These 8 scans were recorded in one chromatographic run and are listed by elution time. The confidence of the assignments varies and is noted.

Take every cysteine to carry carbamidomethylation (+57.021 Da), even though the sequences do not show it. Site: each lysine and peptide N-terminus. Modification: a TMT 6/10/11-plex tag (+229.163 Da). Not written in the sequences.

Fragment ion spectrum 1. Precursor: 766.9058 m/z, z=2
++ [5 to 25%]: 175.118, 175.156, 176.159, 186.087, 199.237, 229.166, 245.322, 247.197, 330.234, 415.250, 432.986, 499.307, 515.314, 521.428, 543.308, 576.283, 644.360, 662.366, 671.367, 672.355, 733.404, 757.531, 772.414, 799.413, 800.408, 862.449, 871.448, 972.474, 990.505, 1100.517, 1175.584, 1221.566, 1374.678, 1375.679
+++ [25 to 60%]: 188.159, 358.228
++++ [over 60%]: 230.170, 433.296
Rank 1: QGQQQ(deam)AGGDGK
Reliability: 95%
Elemental formula: C57[13C]8H107N17[15N]2O23 | Precursor error: -1.7 ppm | Protein match: Isoform 2 of Heterogeneous nuclear ribonucleoprotein U (HNRNPU, Q00839-2) | Residues the ladder does not order: G7-D9, G10-K11
Explained peaks: {"186.09": "internal GQ", "230.17": "tag ion", "330.23": "a1", "358.23": "b1", "415.25": "b2", "433.30": "y2", "515.31": "a3", "543.31": "b3", "644.36": "y5-H2O", "662.37": "y5", "671.37": "b4", "733.40": "y6", "772.41": "a5", "800.41": "b5", "862.45": "y7", "871.45": "b6", "990.51": "y8", "1100.52": "b9", "1175.58": "y10"}

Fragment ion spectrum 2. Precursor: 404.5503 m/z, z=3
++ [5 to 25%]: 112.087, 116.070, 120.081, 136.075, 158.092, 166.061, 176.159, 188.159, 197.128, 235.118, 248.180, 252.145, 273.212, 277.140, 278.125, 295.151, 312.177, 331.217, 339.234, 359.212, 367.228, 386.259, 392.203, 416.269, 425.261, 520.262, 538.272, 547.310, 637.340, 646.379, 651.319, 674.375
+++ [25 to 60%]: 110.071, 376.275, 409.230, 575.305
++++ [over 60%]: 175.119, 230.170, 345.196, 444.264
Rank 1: N(deam)VMVEPHR
Reliability: 99%
Elemental formula: C49[13C]4H87N14[15N]O15S | Precursor error: -3.3 ppm | Protein match: rRNA 2'-O-methyltransferase fibrillarin (FBL, P22087) | Residues the ladder does not order: none
Explained peaks: {"110.07": "immonium H", "112.09": "immonium R-NH3", "158.09": "y1-NH3", "175.12": "y1", "230.17": "tag ion", "235.12": "internal PH", "295.15": "y2-NH3", "312.18": "y2", "345.20": "b1", "392.20": "y3-NH3", "409.23": "y3", "416.27": "a2", "444.26": "b2", "520.26": "y4-H2O", "538.27": "y4", "547.31": "a3", "575.31": "b3", "637.34": "y5", "646.38": "a4", "674.38": "b4"}

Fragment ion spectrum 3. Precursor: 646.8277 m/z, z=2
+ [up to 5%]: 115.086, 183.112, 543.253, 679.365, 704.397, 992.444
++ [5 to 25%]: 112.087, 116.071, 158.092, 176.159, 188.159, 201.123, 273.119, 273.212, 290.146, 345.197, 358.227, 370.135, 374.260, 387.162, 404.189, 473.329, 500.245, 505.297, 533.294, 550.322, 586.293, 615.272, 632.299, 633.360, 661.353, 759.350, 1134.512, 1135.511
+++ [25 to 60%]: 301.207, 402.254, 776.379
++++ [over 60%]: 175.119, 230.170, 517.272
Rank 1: ATMQN(deam)LNDR
Reliability: 99%
Elemental formula: C49[13C]4H90N15[15N]O19S | Precursor error: +1.2 ppm | Residues the ladder does not order: none
Explained peaks: {"112.09": "immonium R-NH3", "158.09": "y1-NH3", "175.12": "y1", "230.17": "tag ion", "273.12": "y2-NH3", "273.21": "a1", "290.15": "y2", "301.21": "b1", "374.26": "a2", "387.16": "y3-NH3", "402.25": "b2", "404.19": "y3", "500.25": "y4-NH3", "505.30": "a3", "517.27": "y4", "533.29": "b3", "615.27": "y5-NH3", "632.30": "y5", "633.36": "a4", "661.35": "b4", "759.35": "b5-NH3", "776.38": "b5", "992.44": "y8"}

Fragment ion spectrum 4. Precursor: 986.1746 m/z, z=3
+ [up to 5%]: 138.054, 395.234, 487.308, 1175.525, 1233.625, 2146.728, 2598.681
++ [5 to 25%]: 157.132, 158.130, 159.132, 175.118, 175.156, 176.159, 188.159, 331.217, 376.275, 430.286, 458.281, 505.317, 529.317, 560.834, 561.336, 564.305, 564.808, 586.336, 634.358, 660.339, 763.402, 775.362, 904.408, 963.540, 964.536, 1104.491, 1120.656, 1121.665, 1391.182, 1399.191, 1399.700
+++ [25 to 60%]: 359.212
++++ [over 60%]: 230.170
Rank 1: EVSDDEAEEKEDKEEEK selected as M+2
Reliability: 99%
Elemental formula: C113[13C]16H208N24[15N]4O49 | Protein match: Heat shock protein HSP 90-alpha (HSP90AA1, P07900) | Residues the ladder does not order: S3-D4, A7-E8, E9-D12
Explained peaks: {"230.17": "tag ion", "331.22": "a1", "359.21": "b1", "376.28": "y1", "430.29": "a2", "458.28": "b2", "487.31": "y2-H2O", "505.32": "y2", "560.83": "y5++", "561.34": "y5++ 13C", "634.36": "y3", "660.34": "b4", "763.40": "y4", "775.36": "b5", "904.41": "b6", "1104.49": "b8", "1120.66": "y5", "1121.67": "y5 13C"}

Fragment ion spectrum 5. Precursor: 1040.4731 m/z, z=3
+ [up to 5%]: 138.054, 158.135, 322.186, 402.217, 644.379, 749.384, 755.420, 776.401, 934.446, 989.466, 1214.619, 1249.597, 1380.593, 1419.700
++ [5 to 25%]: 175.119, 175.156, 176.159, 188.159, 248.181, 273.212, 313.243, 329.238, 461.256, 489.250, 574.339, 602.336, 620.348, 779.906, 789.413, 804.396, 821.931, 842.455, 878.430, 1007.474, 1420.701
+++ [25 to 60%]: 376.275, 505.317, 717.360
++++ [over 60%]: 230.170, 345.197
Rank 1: N(deam)GS(ph)LDSPGKQDTEEDEEEDEK
Reliability: 90%
Elemental formula: C116[13C]12H203N27[15N]3O57P | Precursor error: +0.5 ppm | Protein match: Nuclear migration protein nudC (NUDC, Q9Y266) | Residues the ladder does not order: S3-T12, E13-D15
Explained peaks: {"230.17": "tag ion", "345.20": "b1", "376.28": "y1", "402.22": "b2", "505.32": "y2", "602.34": "y3-H2O", "620.35": "y3", "749.38": "y4", "755.42": "internal PGKQD", "878.43": "y5", "989.47": "y6-H2O", "1007.47": "y6", "1380.59": "y9"}

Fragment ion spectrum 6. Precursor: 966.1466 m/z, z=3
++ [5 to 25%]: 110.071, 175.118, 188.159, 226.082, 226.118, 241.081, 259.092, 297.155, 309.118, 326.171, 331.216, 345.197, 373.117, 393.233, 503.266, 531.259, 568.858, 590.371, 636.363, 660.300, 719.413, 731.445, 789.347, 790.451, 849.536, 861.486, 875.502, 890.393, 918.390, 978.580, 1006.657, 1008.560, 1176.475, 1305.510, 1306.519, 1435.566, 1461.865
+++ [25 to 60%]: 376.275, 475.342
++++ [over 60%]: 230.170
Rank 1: DGEEEEEEEEPLDESSVKK selected as M+2
Reliability: 98%
Elemental formula: C113[13C]12H199N24[15N]3O50 | Protein match: Beta-catenin-like protein 1 (CTNNBL1, Q8WYA6) | Residues the ladder does not order: G2-E3, E10-E14, S15-K18
Explained peaks: {"230.17": "tag ion", "326.17": "internal PLD", "345.20": "b1", "376.28": "y1", "503.27": "a3", "531.26": "b3", "660.30": "b4", "789.35": "b5", "890.39": "a6", "918.39": "b6", "1006.66": "y5", "1176.48": "b8", "1305.51": "b9", "1306.52": "b9 13C"}

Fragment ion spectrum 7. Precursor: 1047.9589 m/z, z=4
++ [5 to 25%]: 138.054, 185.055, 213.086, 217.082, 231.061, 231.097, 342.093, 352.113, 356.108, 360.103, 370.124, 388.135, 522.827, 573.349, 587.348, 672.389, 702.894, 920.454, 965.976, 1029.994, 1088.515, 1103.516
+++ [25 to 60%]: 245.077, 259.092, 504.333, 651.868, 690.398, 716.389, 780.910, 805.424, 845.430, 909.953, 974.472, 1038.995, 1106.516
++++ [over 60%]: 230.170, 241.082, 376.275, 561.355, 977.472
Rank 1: NLKTEEEEEEEEEEEEDDEEEEGDDEGQK selected as M+2
Reliability: 99%
Elemental formula: C160[13C]12H263N36[15N]3O81 | Protein match: Apoptotic chromatin condensation inducer in the nucleus (ACIN1, Q9UKV3) | Residues the ladder does not order: N1-E5, E15-E21
Explained peaks: {"213.09": "internal TE-H2O", "217.08": "internal ED-CO", "230.17": "tag ion", "231.06": "internal DD", "231.10": "internal TE", "241.08": "internal EE-H2O", "245.08": "internal ED", "259.09": "internal EE", "342.09": "internal EDD-H2O", "360.10": "internal EDD", "370.12": "internal EEE-H2O", "376.28": "y1", "388.14": "internal EEE", "504.33": "y2", "522.83": "b5++", "561.36": "y3", "587.35": "b6++", "651.87": "b7++", "672.39": "y4-H2O", "690.40": "y4", "716.39": "b8++", "780.91": "b9++", "805.42": "y5", "845.43": "b10++", "909.95": "b11++", "920.45": "y6", "974.47": "b12++", "977.47": "y7", "1029.99": "b13-H2O++", "1039.00": "b13++", "1103.52": "b14++", "1106.52": "y8"}

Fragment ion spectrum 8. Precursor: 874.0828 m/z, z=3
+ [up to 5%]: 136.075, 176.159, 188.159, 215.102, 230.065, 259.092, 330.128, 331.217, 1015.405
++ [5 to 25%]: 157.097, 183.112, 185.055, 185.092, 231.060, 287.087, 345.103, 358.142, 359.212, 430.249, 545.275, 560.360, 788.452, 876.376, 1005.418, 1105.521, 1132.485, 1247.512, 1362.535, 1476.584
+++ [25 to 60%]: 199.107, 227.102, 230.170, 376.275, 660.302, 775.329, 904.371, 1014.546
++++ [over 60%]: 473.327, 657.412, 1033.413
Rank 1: EADDDEEVDDNIPEM(ox)PSPK selected as M+1
Reliability: 80%
Lower-ranked matches: EADDDEEVDDNIP(ox)EMPSPK selected as M+1 [5%]
Same sequence; the site is what is uncertain.
Protein match: DNA (cytosine-5)-methyltransferase 1 (DNMT1, P26358)
Explained peaks under the best match: {"157.10": "internal PS-CO", "185.09": "internal PS", "199.11": "internal PE-CO", "215.10": "internal VD", "227.10": "internal PE", "230.17": "tag ion", "231.06": "internal DD", "259.09": "internal EE", "330.13": "internal VDD", "331.22": "a1", "345.10": "internal DDN", "359.21": "b1", "376.28": "y1", "430.25": "b2", "473.33": "y2", "545.28": "b3", "560.36": "y3", "657.41": "y4", "660.30": "b4", "775.33": "b5", "876.38": "a6", "904.37": "b6", "1005.42": "a7", "1015.41": "b7-H2O", "1033.41": "b7", "1132.49": "b8", "1247.51": "b9", "1362.54": "b10", "1476.58": "b11"}

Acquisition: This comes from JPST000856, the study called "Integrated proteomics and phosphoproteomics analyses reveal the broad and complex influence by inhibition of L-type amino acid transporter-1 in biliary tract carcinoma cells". Sample origin: Homo sapiens. Sample details: strain: KKU-213; material: biliary tract cancer cells; extract: whole proteome. Peptides were produced with trypsin as the protease. MS used: Q Exactive.